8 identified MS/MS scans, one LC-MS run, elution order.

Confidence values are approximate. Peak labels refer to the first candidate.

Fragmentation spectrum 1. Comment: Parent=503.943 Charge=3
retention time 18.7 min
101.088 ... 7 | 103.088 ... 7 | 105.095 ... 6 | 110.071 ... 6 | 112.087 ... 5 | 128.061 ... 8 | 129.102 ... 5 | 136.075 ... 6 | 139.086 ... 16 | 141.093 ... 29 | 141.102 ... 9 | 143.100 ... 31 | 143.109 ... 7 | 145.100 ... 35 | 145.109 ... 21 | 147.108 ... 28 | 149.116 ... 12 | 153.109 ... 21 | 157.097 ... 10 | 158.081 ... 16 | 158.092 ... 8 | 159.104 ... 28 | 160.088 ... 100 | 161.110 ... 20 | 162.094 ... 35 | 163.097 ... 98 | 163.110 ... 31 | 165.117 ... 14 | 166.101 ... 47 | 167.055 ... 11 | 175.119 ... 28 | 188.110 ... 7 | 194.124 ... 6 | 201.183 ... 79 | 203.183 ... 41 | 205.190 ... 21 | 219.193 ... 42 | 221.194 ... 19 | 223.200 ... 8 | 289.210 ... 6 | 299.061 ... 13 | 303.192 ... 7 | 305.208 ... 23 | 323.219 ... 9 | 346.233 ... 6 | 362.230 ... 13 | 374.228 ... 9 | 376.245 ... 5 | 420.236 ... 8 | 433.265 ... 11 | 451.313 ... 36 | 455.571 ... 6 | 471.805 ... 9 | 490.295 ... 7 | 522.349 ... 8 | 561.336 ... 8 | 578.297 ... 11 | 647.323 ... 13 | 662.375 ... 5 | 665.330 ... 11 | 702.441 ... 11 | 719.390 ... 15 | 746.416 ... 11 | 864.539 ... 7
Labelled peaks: y1 175.12; y4 490.30; y5 561.34; y7 746.42; b1 362.23; b4 665.33; y1-NH3 158.09; b4-H2O 647.32; imm. R-NH3 112.09
Potential peptides:
#1 (+304.21)-GSESVGQATLTR (fairly high, 90%)
Matched intensity: 9%
Source protein: Cytochrome b6 (petB, B0JM94)
Residues: 178-189

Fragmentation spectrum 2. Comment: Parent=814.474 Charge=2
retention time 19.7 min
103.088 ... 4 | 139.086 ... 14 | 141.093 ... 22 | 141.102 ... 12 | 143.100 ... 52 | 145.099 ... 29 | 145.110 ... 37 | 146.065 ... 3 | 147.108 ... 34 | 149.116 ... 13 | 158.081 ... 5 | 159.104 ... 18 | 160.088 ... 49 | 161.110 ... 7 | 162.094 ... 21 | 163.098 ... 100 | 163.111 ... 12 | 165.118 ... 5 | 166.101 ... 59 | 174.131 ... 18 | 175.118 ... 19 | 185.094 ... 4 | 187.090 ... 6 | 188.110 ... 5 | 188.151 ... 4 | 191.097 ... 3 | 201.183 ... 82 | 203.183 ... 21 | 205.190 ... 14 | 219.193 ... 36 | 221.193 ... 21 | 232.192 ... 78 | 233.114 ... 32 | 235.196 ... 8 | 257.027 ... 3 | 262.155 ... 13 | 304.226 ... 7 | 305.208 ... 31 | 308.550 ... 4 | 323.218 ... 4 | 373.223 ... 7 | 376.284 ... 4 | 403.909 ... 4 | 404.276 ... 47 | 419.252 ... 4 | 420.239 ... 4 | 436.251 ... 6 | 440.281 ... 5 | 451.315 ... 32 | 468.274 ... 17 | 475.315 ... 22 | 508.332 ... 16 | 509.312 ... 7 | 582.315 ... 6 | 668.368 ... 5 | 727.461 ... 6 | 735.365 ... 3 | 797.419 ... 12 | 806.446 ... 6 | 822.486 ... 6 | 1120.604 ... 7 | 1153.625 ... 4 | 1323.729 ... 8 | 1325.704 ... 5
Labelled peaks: y1 451.32; y2 508.33; y5 822.49; y8 1153.63; b1 404.28; b2 475.32; b5 806.45; b8 1120.60; a1 376.28; whole tag 305.21
Potential peptides:
#1 (+304.21)-VATTETNVGK(+304.21) (fairly high, 90%)
Matched intensity: 15%
Source protein: ATP synthase subunit beta (atpD, B0JFM7)
Residues: 2-11

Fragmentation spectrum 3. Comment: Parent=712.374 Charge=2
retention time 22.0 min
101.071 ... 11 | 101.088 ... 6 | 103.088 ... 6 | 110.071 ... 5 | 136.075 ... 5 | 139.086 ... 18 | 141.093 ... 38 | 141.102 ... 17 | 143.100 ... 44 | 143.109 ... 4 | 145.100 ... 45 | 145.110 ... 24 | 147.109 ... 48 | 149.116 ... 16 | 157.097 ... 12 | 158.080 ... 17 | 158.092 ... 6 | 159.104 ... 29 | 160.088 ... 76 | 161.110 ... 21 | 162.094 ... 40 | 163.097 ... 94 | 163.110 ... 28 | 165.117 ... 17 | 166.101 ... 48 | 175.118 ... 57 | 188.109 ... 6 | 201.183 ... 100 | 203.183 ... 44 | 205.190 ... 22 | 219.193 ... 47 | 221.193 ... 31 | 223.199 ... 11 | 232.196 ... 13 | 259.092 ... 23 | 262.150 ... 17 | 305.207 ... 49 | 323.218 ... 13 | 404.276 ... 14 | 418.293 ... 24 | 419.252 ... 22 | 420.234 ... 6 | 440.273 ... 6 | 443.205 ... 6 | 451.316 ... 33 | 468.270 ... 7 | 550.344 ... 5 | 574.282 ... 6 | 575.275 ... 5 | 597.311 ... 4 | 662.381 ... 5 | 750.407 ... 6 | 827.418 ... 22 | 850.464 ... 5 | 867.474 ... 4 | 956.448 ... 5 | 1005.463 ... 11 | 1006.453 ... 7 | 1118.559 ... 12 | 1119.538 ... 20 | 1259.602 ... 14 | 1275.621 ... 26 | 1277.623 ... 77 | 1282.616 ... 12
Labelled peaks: y1 175.12; y6 574.28; y9 827.42; y10 956.45; b1 468.27; b2 597.31; b5 850.46; b9 1118.56; y1-NH3 158.09; y4-NH3 443.21; a1 440.27; imm. Y 136.08
Potential peptides:
#1 (+304.21)-YEGPVGGPGMR (fairly high, 90%)
Matched intensity: 10%
Source protein: Dihydroxy-acid dehydratase (ilvD, B0JJP7)
Residues: 436-446

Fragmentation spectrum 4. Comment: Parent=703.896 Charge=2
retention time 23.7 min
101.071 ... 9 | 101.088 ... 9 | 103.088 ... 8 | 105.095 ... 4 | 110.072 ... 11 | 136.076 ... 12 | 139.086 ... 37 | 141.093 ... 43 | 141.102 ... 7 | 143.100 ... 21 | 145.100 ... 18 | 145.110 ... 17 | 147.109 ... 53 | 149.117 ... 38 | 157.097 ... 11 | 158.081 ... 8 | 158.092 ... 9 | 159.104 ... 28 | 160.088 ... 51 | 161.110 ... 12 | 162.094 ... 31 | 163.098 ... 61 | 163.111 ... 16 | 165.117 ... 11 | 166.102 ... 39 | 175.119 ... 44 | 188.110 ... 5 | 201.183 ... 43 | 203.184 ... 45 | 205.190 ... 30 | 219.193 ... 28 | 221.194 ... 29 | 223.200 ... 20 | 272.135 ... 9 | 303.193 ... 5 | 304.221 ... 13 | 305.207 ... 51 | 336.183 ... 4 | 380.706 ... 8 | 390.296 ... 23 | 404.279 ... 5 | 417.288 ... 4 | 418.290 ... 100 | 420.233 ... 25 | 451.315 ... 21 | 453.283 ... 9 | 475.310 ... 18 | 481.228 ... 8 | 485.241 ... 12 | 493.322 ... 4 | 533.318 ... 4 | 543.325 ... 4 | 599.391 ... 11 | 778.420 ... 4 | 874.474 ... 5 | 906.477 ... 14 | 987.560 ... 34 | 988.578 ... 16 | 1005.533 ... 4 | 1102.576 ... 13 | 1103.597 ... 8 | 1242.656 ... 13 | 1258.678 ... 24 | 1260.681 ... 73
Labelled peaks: y1 175.12; y8 874.47; y9 987.56; b1 420.23; b2 533.32; b5 778.42; b6 906.48; b7 1005.53; y1-NH3 158.09; y2-NH3 272.14; imm. Q 101.07
Potential peptides:
#1 (+304.21)-DLSSAQVLNR (fairly high, 90%)
Matched intensity: 12%
Source protein: Glucose-6-phosphate 1-dehydrogenase (zwf, B0JT83)
Residues: 172-181

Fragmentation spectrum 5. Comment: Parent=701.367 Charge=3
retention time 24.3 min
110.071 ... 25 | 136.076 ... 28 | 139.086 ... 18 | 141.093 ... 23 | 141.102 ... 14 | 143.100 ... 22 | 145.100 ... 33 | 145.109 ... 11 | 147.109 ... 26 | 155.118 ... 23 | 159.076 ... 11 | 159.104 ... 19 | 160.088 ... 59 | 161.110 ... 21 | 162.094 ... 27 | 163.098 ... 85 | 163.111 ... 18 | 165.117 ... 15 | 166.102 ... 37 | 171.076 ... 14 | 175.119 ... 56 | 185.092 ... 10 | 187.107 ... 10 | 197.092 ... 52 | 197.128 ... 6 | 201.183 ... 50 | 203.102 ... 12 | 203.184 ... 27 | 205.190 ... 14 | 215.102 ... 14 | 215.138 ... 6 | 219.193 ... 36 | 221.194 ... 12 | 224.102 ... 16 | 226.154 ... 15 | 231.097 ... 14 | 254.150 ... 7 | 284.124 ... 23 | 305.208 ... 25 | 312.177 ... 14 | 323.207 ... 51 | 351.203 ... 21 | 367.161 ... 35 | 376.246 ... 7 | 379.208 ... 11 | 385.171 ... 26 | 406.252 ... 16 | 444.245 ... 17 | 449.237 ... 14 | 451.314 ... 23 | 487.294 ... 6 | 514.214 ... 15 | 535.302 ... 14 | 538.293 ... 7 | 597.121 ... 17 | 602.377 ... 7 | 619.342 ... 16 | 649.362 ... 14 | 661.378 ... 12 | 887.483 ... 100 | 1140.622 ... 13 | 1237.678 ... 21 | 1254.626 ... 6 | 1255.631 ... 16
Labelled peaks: y1 175.12; y2 312.18; y3 449.24; y7 887.48; y7^2+ 444.25; b2 215.10; y9-H2O^2+ 535.30; y10-H2O 1140.62; y11-H2O 1237.68; y11-H2O^2+ 619.34; b2-H2O 197.09; b3-H2O 284.12; b4-H2O 385.17; b5-H2O 514.21; a2 187.11; imm. H 110.07
Potential peptides:
#1 (+42.01)-TASTEITTPATVPEVIHHR (fairly high, 90%)
Matched intensity: 30%
Source protein: Cytochrome c oxidase subunit 1 (ctaDI, B0JGB1)
Residues: 2-20

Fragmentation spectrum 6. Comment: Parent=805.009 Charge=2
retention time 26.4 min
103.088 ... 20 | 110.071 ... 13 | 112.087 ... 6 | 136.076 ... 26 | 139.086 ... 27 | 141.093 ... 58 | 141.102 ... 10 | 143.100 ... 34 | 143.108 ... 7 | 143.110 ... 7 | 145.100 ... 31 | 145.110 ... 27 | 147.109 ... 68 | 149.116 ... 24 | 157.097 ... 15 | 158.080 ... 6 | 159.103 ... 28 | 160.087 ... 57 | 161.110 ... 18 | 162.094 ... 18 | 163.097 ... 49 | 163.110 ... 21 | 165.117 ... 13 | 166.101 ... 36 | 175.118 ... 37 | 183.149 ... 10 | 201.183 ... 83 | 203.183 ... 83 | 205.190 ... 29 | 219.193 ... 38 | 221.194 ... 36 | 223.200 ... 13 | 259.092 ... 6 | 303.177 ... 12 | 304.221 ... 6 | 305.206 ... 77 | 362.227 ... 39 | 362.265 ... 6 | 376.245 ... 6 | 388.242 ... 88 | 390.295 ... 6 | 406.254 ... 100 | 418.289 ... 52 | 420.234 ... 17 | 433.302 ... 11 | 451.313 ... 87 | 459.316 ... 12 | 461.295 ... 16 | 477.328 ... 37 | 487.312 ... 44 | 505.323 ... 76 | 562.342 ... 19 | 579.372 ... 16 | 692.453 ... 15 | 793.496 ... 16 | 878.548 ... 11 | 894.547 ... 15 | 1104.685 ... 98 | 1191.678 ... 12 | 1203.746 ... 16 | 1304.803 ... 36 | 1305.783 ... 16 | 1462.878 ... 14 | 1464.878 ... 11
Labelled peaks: y1 451.31; y2 579.37; y3 692.45; y4 793.50; y5 894.55; y7 1104.69; y8 1203.75; b1 406.25; b2 505.32; y1-H2O 433.30; y2-NH3 562.34; b2-H2O 487.31; a2 477.33; whole tag 305.21
Potential peptides:
#1 (+304.21)-TVPLTTLQK(+304.21) (high, 99%)
Matched intensity: 32%
Source protein: Dihydrolipoamide acetyltransferase component of pyruvate dehydrogenase complex (MAE_59640, B0JJ78)
Residues: 199-207

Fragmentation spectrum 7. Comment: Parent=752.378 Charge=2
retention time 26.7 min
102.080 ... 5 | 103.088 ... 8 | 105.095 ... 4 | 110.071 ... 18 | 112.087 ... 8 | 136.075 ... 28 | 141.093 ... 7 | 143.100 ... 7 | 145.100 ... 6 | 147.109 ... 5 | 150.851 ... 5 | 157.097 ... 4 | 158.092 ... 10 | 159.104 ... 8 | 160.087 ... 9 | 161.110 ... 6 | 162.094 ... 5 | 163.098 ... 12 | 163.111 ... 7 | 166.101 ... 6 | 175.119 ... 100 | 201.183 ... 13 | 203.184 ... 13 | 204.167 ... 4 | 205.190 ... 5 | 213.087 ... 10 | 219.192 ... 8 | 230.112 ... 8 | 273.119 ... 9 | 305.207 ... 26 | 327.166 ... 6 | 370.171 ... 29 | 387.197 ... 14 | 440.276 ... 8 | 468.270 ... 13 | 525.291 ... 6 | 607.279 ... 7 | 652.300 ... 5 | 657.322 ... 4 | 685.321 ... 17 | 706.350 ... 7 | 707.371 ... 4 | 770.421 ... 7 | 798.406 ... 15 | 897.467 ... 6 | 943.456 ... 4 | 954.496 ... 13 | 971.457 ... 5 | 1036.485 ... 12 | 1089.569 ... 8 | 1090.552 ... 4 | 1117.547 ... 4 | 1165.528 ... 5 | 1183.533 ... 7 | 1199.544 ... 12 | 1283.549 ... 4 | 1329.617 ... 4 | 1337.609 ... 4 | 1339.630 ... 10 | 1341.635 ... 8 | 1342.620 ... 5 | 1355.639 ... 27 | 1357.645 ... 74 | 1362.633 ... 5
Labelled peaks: y1 175.12; y3 387.20; y5 607.28; y6 706.35; y9 1036.49; b1 468.27; b2 525.29; b3 685.32; b4 798.41; b5 897.47; b6 954.50; b7 1117.55; b9 1329.62; y1-NH3 158.09; y2-NH3 273.12; y3-NH3 370.17; a1 440.28; a3 657.32; a7 1089.57; int. VG 157.10; int. PD 213.09; imm. R-NH3 112.09; imm. Y 136.08
Potential peptides:
#1 (+304.21)-YGC(+57.02)IVGYPDR (high, 99%)
Matched intensity: 46%

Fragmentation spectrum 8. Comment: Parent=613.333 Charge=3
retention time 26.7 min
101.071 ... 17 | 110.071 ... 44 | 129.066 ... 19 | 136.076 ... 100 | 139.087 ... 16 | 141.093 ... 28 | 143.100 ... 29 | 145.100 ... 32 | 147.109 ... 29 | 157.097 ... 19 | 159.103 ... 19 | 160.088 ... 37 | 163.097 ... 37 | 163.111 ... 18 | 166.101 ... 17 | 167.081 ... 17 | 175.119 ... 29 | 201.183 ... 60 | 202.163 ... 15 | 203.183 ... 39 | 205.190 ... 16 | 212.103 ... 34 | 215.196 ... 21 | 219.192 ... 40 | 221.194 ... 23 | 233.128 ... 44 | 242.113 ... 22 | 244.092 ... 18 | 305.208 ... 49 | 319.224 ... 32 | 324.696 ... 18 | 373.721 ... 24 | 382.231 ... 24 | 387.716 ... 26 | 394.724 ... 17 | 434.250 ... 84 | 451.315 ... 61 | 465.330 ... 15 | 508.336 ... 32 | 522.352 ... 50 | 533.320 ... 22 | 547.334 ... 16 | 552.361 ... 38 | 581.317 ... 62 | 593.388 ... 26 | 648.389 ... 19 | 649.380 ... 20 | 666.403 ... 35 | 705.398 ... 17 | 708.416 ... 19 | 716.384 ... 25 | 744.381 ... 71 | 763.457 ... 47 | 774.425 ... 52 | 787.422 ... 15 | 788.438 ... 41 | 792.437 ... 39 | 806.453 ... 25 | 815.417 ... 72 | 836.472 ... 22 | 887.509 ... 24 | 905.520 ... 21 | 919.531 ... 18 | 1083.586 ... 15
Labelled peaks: y1 451.32; y2 552.36; y3 666.40; y4 763.46; y4^2+ 382.23; b1 434.25; b2 581.32; b3 744.38; b4 815.42; y3-H2O 648.39; y3-NH3 649.38; y3-H2O^2+ 324.70; y4-NH3^2+ 373.72; a3 716.38; a4 787.42; imm. Y 136.08; whole tag 305.21
Potential peptides:
#1 (+304.21)-EFYAPYPNTK(+304.21) (high, 99%)
Matched intensity: 38%
Source protein: Phycobiliprotein ApcE (apcE, B0JW16)
Residues: 795-804

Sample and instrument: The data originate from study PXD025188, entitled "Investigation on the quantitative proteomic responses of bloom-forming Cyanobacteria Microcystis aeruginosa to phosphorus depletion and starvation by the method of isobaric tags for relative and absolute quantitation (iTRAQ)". In terms of species, the sample is from Microcystis aeruginosa. Experimental condition: strain: FACHB-905; material: cells; medium: BG-11 with varied phosphorus; time: 7 days; mixed conditions: phosphorus 5.4 mg/L (2 replicates), 0.054 mg/L (3 replicates), 0 mg/L (3 replicates); fraction: SCX fraction 10. Protease for the digest: trypsin. Mass spectrometer: Q Exactive HF. Fragmentation method: HCD.